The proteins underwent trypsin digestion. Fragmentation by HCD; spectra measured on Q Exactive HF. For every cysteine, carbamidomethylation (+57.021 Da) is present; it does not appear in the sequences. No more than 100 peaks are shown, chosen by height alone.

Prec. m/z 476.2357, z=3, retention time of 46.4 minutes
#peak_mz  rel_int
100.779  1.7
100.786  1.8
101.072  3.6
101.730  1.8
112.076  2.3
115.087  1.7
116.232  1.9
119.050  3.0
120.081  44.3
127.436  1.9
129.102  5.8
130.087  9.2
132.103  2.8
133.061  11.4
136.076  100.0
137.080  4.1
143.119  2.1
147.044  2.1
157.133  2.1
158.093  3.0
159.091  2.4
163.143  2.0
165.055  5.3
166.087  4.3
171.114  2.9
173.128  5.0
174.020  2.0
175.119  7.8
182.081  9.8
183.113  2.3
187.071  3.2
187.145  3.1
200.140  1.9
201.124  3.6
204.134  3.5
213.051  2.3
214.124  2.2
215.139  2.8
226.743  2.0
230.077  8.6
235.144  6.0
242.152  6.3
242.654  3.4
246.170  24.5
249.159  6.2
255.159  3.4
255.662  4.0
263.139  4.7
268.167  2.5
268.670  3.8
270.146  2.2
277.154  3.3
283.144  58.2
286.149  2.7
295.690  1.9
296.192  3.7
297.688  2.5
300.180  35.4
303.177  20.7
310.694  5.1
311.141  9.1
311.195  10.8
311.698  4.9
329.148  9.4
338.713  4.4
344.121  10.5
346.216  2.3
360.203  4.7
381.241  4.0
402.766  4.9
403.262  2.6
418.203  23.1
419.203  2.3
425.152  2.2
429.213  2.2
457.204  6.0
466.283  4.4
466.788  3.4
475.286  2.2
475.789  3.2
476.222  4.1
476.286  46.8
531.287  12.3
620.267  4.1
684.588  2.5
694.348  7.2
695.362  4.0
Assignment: DNNLYLYLDGAR
Match confidence: 99%
Precursor mass error: -2.5 ppm; Explained intensity: 32%; Order not fixed by the main ion series: D1-N2, G10-A11
Ion assignments: imm Y 136.076, imm Y isotope 137.080, y1-NH3 158.093, y1 175.119, b2-NH3 213.051, b2 230.077, y3-NH3 286.149, y3 303.177, b3 344.121, y4 418.203, y4 isotope 419.203, b4 457.204, y5 531.287, b5 620.267, y6 694.348